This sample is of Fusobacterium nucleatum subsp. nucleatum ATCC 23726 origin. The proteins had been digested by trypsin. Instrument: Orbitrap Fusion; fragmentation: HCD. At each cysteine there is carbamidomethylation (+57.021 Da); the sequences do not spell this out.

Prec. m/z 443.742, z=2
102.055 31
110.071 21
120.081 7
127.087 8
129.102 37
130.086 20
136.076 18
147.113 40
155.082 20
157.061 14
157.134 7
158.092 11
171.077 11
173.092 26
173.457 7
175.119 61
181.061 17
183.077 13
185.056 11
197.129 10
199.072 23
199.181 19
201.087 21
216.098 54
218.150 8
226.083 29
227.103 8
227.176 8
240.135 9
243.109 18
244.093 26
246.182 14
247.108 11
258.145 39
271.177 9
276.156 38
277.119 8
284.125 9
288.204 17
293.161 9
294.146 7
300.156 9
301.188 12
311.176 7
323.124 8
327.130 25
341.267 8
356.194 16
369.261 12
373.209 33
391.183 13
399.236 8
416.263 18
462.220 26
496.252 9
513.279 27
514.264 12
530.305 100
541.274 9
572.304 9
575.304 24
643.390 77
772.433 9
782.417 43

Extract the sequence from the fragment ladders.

Precursor record: m/z 443.742 | charge 2+ | neutral mass 885.469 Da.

The y ladder begins at 19.018 (water plus a proton) and is read from the C-terminus:
y1 175.119: +156.101 = R
y2 288.204: +113.085 = L/I
y3 416.263: +128.059 = Q
y4 530.305: +114.042 = N
y5 643.390: +113.085 = L/I
y6 772.433: +129.043 = E
End of the y ladder to MH+: 114.04 = N

This spectrum was matched to NEINQLR, which has a computed mass of 885.467 Da. Caveat: nothing in these steps tells L from I.

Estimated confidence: 99%
Assignments: imm. E (102.055), y1-17 (158.092), y1 (175.119), a2 (216.098), b2-18 (226.083), b2 (244.093), y2-17 (271.177), y2 (288.204), int INQ (356.194), y3-17 (399.236), y3 (416.263), y4-17 (513.279), y4 (530.305), y5 (643.390), y6 (772.433)